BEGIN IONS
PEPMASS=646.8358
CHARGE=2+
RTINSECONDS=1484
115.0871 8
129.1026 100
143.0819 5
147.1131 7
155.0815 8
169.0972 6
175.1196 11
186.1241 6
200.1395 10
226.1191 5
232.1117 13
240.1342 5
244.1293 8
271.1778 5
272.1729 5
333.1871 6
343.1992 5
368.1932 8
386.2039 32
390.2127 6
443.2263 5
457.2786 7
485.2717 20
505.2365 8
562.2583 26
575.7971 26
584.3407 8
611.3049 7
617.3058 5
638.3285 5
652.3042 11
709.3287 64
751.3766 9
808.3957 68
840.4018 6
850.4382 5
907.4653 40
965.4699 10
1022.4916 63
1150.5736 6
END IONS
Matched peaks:
* 808.3957 = y(7)
* 709.3287 = y(6)
* 1022.4916 = y(9)
* 907.4653 = y(8)
* 386.2039 = b(4)
* 562.2583 = y(5)
* 575.7971 = y(10) 2+
* 485.2717 = b(5)
* 175.1196 = y(1)
* 200.1395 = internal AK
* 505.2365 = y(4)
* 584.3407 = b(6)
* 115.0871 = a(2)
* 368.1932 = b(4)-H2O
* 244.1293 = internal KD
* 457.2786 = a(5)
* 333.1871 = y(3)
* 143.0819 = b(2)
* 343.1992 = internal KDV
* 271.1778 = b(3)
Candidates, best first:
- AAKDVVFGD(+57.02)SAR, moderate

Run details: Species of origin: Burkholderia sp. H5.7(2011). The sample: strain: SRS-46; genome: SAMN08567954; material: cells; treatment: untreated (no uranium); dose: 0 µM uranium; time: 1 day; medium: 4 M medium with 0.04% yeast extract. Proteolytic enzyme: trypsin. Acquisition was done on Q Exactive.